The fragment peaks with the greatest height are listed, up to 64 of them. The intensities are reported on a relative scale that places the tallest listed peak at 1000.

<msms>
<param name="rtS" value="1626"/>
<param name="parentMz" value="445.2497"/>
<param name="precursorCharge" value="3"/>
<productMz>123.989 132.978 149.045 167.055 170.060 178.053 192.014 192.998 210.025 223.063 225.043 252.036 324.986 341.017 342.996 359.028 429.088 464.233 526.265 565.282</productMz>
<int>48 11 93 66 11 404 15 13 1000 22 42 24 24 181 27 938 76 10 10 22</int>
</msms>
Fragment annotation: [(464.233, "y4"), (526.265, "b4-NH3"), (565.282, "y5")]
Matches:
* WDKLLLTSTEK (confidence 60%)
Observed mass: 1332.727 Da

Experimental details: The sample was obtained from Homo sapiens. The proteins were cleaved with trypsin. Fragment spectra were generated by HCD and measured on Q Exactive Plus.